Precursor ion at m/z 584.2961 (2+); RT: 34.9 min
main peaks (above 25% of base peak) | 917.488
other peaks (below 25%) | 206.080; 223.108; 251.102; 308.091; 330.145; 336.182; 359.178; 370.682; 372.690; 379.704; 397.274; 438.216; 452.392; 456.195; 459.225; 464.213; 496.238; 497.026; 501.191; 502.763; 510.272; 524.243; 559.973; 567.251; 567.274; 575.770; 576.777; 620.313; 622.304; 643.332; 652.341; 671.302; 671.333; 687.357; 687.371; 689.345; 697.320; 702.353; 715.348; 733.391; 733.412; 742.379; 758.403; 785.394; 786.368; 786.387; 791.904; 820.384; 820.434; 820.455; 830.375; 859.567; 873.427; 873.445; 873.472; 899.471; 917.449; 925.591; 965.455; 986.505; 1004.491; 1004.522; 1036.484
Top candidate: YSPSLRC[+57.0215]TAL (confidence 99%)
PTMs: carbamidomethylation on C7
Molecular formula: C50H82N14O16S
Intensity explained: 57%
Backbone bonds with an ion: 8 of 9
Matched peaks:
- 223.108: a2
- 251.102: b2
- 330.145: b3-H2O
- 464.213: y4
- 502.763: y9 2+
- 620.313: y5
- 687.357: b6-NH3
- 733.412: y6
- 820.434: y7
- 899.471: y8-H2O
- 917.488: y8
- 965.455: b8
- 986.505: y9-H2O
- 1004.522: y9
- 1036.484: b9

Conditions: Sample organism: Arabidopsis thaliana. The enzyme used for digestion was chymotrypsin.